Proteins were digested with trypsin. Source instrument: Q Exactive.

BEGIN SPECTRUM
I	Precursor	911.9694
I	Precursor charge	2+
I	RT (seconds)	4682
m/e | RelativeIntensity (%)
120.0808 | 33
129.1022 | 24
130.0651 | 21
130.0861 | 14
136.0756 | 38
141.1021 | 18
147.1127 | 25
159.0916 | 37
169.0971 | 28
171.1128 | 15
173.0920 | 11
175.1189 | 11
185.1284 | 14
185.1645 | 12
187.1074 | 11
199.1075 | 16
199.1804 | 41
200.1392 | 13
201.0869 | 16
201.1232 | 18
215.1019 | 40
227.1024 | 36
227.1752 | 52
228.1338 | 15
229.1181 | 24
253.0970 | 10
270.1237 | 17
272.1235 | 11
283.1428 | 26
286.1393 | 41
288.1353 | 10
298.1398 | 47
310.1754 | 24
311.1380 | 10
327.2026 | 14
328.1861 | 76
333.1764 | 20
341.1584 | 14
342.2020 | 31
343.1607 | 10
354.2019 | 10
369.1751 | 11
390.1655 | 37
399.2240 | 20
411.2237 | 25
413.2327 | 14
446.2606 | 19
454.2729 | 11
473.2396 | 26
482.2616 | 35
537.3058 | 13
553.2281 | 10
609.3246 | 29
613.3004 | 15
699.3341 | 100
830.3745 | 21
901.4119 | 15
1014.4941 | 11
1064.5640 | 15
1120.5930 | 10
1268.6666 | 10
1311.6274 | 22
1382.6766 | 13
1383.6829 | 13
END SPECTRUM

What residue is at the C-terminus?
K, lysine.

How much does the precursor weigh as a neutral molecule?
(m/z − 1.00728) × 2 = 1821.924 Da.

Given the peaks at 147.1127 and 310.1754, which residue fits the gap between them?
The observed gap, 163.0627, agrees with the residue mass of tyrosine (Y), 163.0633.

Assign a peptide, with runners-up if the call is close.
{"VDLIAPAELAMPEYYK": "near certain, 99%"}

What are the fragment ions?
129.1022  y1-18
130.0861  y1-17
136.0756  imm(Y)
147.1127  y1
187.1074  a2
215.1019  b2
298.1398  internal PAE
310.1754  y2
328.1861  b3
342.2020  internal DLI
369.1751  internal APAE
390.1655  internal PEY
411.2237  internal PAEL
473.2396  y3
482.2616  internal PAELA
553.2281  internal PEYY
613.3004  internal PAELAM
699.3341  y5
830.3745  y6
901.4119  y7
1014.4941  y8
1311.6274  y11
1382.6766  y12
1383.6829  y12+i

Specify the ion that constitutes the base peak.
That peak, m/z 699.3341, is y5: the last 5 residues (PEYYK), charge 1+.

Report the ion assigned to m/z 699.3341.
The signal at m/z 699.3341 corresponds to y5, namely the last 5 residues (PEYYK), charge 1+.

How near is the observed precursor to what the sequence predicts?
Calculation gives m/z 911.9684, hence an error of +1.1 ppm.

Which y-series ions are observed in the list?
y1, y2, y3, y5, y6, y7, y8, y11 and y12.